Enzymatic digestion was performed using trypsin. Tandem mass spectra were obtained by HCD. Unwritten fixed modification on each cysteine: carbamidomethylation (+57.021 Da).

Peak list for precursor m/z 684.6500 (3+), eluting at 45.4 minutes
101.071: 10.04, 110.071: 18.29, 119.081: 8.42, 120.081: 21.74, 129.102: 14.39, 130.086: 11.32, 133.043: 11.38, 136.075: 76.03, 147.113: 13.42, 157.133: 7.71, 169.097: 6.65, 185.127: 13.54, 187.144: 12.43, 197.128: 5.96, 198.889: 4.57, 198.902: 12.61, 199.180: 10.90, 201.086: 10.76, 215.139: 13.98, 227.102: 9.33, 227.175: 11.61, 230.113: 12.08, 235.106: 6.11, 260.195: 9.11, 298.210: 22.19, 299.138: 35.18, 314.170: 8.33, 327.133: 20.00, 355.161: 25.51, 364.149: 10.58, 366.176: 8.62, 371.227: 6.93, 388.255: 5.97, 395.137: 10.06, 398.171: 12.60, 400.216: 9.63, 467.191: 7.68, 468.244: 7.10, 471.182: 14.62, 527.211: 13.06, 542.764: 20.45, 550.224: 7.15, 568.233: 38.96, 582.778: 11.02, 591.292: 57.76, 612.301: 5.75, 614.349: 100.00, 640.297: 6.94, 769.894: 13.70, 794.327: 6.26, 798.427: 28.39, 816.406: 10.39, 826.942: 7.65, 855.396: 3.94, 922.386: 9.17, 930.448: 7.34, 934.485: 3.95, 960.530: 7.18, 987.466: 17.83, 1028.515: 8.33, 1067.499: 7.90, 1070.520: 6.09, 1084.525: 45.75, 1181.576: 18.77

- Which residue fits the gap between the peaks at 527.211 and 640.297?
  The spacing comes out at 113.086. That corresponds to leucine or isoleucine (L/I), residue mass 113.084.

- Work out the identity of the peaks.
  147.113 (y1), 260.195 (y2), 388.255 (y3), 614.349 (y5), 816.406 (y7), 930.448 (y8), 987.466 (y9), 1084.525 (y10), 542.764 (y10^2), 1181.576 (y11), 591.292 (y11^2), 327.133 (b2), 398.171 (b3), 527.211 (b4), 640.297 (b5), 129.102 (y1-H2O), 130.086 (y1-NH3), 371.227 (y3-NH3), 1067.499 (y10-NH3), 582.778 (y11-NH3^2), 299.138 (a2), 612.301 (a5), 169.097 (internal AP), 201.086 (internal AE), 227.102 (internal PE), 235.106 (internal YA), 314.170 (internal AEL), 355.161 (internal PEQ), 364.149 (internal YAE), 366.176 (internal PPGN), 468.244 (internal PEQL), 471.182 (internal PGNSD), 568.233 (internal PPGNSD), 101.071 (imm. Q), 133.043 (imm. C(cam)), 136.075 (imm. Y)

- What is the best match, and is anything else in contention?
  YYAELCAPPGNSDPEQLK - near certain